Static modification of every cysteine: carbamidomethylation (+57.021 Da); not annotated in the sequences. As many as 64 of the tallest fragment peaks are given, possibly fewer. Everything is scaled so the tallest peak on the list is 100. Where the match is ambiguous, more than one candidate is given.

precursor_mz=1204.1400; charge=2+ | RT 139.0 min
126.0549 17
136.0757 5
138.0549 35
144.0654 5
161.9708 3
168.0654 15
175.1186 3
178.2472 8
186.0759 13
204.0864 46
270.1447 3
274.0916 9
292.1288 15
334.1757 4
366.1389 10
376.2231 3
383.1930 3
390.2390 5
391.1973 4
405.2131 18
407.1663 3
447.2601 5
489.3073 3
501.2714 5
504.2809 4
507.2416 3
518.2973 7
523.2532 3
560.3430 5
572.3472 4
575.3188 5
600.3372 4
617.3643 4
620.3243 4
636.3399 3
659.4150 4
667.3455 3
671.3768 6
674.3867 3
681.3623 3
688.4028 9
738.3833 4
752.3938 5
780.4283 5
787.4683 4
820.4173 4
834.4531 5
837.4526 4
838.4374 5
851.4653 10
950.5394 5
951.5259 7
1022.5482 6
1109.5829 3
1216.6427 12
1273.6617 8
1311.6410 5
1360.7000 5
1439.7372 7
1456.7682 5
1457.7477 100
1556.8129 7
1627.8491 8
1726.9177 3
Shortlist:
1) YQLLYVAVPSGPPSTTILASSN(deam)K	highly likely, 95%
Formula: C110H175N25O35
Calculated monoisotopic mass: 2406.2682 Da
Precursor error: -1.2 ppm
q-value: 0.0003
Source protein: Platelet-derived growth factor receptor-like protein (PDGFRL, Q15198)
Protein's organism: Homo sapiens
Precursor neutral mass: 2406.265 Da
Ions assigned:
126.0549 17 none
136.0757 5 imm(Y)
138.0549 35 none
144.0654 5 none
161.9708 3 none
168.0654 15 none
175.1186 3 none
178.2472 8 none
186.0759 13 none
204.0864 46 none
270.1447 3 none
274.0916 9 none
292.1288 15 b2
334.1757 4 YVA internal
366.1389 10 none
376.2231 3 LYV internal
383.1930 3 PPST internal
390.2390 5 LLY internal
391.1973 4 none
405.2131 18 b3
407.1663 3 none
447.2601 5 LYVA internal
489.3073 3 LLYV internal
501.2714 5 b4-17
504.2809 4 none
507.2416 3 y5
518.2973 7 b4
523.2532 3 PSGPPS internal
560.3430 5 none
572.3472 4 none
575.3188 5 none
600.3372 4 none
617.3643 4 none
620.3243 4 y6
636.3399 3 none
659.4150 4 none
667.3455 3 none
671.3768 6 none
674.3867 3 none
681.3623 3 b5
688.4028 9 none
738.3833 4 none
752.3938 5 none
780.4283 5 b6
787.4683 4 none
820.4173 4 none
834.4531 5 y8
837.4526 4 none
838.4374 5 none
851.4653 10 b7
950.5394 5 b8
951.5259 7 none
1022.5482 6 none
1109.5829 3 none
1216.6427 12 y12
1273.6617 8 y13
1311.6410 5 none
1360.7000 5 y14
1439.7372 7 y15-18
1456.7682 5 none
1457.7477 100 y15
1556.8129 7 y16
1627.8491 8 y17
1726.9177 3 y18

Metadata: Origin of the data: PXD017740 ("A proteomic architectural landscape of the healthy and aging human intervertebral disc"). The sample was obtained from Homo sapiens. Recorded for this sample: material: intervertebral disc; extract: 4M guanidine hydrochloride extract, tryptic peptides; fraction: high pH reversed-phase fraction 2. The enzyme used for digestion was trypsin. Which instrument and fragmentation? Orbitrap Fusion Lumos and HCD.